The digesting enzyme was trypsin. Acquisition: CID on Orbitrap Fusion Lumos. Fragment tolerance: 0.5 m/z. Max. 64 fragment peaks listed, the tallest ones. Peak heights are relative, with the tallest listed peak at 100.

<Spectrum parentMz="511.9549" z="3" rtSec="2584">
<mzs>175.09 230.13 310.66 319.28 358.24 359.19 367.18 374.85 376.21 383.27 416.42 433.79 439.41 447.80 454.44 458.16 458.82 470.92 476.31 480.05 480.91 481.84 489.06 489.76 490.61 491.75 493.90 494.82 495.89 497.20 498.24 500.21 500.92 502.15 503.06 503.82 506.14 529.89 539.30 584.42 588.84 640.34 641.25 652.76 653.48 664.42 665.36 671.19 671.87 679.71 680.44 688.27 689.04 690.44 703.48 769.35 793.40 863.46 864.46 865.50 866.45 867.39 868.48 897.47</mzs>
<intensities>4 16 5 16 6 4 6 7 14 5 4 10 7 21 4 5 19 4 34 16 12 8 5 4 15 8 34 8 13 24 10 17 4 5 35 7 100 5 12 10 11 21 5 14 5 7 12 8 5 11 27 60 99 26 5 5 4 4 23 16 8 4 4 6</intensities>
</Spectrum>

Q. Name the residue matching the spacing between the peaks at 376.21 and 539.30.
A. Observed 163.09, residue mass 163.06, matched to tyrosine (Y).

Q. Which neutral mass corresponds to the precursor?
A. It comes to 1532.843 Da, via (m/z − 1.00728) × 3.

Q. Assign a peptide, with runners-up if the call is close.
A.
1. (tmt)-HNRQETYK(tmt) [0.99]

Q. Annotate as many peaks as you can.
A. y1+ = 376.21, y2+ = 539.30, y3+ = 640.34, y4+ = 769.35, y5+ = 897.47, y7++ = 584.42, b1+ = 367.18, b3++ = 319.28, b4++ = 383.27, b5++ = 447.80, y1-H2O+ = 358.24, parent-H2O+++ = 506.14, y3+ 13C = 641.25